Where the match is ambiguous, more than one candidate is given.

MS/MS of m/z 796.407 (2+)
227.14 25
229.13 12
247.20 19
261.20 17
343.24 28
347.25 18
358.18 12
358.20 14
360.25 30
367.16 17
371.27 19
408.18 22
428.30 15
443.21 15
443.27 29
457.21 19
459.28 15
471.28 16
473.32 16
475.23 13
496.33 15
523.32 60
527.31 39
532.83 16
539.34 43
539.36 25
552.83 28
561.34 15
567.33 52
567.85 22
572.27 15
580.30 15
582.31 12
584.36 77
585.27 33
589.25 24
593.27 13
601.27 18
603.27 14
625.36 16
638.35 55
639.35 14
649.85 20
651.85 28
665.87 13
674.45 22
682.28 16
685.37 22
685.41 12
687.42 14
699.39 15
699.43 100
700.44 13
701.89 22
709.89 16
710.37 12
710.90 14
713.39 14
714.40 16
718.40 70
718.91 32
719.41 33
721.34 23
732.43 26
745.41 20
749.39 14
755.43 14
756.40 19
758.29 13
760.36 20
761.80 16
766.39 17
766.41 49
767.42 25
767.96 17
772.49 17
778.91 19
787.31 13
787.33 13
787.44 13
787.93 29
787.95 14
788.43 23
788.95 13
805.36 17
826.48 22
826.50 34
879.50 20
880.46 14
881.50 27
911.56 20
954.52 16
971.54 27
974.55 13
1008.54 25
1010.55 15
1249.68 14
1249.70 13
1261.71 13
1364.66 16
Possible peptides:
1. GVWQLELQDYVNK 99%
Modifications: none
Elemental formula: C73H110N18O22
Matched intensity: 34%
Bond coverage: 11 of 12
Protein: Iron transporter FTH1 (FTH1, P38310)
Neutral mass: 1590.799 Da
Peak annotations: {"261.20": "y2", "343.24": "b3", "360.25": "y3", "443.27": "a4", "471.28": "b4", "523.32": "y4", "561.34": "y9^2", "567.33": "b5-NH3", "584.36": "b5", "585.27": "b5 M+1", "625.36": "y10^2", "638.35": "y5", "639.35": "y5 M+1", "713.39": "b6", "718.40": "y11^2", "749.39": "y6-NH3", "766.41": "y6", "767.42": "y6 M+1", "767.96": "y12^2", "787.44": "p-H2O^2", "826.50": "b7", "879.50": "y7", "880.46": "y7 M+1", "954.52": "b8", "1008.54": "y8", "1249.68": "y10"}

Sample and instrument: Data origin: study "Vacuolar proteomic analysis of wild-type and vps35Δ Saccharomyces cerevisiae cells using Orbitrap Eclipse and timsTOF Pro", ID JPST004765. The biological material was derived from Saccharomyces cerevisiae. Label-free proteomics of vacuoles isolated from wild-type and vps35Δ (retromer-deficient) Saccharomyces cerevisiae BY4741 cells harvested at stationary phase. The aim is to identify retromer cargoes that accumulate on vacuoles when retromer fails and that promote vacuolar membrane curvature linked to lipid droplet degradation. Recorded for this sample: strain: BY4741; material: isolated vacuoles; genotype: wild type; time: stationary phase. Proteins were digested with trypsin. Fragments were measured at unit resolution, so match them within 0.5 m/z.